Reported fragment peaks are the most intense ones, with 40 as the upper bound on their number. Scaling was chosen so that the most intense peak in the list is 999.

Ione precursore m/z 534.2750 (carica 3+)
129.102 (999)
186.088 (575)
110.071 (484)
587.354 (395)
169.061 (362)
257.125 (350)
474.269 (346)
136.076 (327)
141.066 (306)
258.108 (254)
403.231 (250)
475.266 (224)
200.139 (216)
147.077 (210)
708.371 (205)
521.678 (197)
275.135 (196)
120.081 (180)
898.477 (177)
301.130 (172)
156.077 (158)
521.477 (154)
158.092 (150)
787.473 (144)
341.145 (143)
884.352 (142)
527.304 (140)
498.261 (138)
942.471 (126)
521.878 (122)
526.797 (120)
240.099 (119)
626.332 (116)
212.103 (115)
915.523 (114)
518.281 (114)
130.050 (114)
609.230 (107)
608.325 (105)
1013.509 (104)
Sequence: ANAEYHQSILAKQQ [99%]
PTMs: none
Chemical formula: C69H109N21O23
Monoisotopic mass: 1599.8005 Da
Precursor mass error: +1.7 ppm
Matched intensity: 61%
From protein: Programmed cell death 6-interacting protein (PDCD6IP, Q8WUM4)
Position in protein: 254-267
Order not fixed by the main ion series: A1-N2, S8-I9
Assigned peaks: 110.071 (H immonium) | 130.050 (y(1)-NH3) | 136.076 (Y immonium) | 147.077 (y(1)) | 158.092 (a(2)) | 169.061 (b(2)-NH3) | 186.088 (b(2)) | 200.139 (internal-AK) | 240.099 (b(3)-NH3) | 257.125 (b(3)) | 258.108 (y(2)-NH3) | 275.135 (y(2)) | 301.130 (internal-YH) | 403.231 (y(3)) | 474.269 (y(4)) | 518.281 (y(9)-NH3^2+) | 526.797 (y(9)^2+) | 587.354 (y(5)) | 608.325 (y(10)^2+) | 708.371 (y(12)^2+) | 787.473 (y(7)) | 884.352 (b(8)-NH3) | 915.523 (y(8))

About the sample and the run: Species in the dataset: Escherichia coli and Homo sapiens. Recorded for this sample: strain: A549; material: cells. These are peptides measured without any protease digest. Spectra were acquired by HCD fragmentation; the instrument was Orbitrap Exploris 480.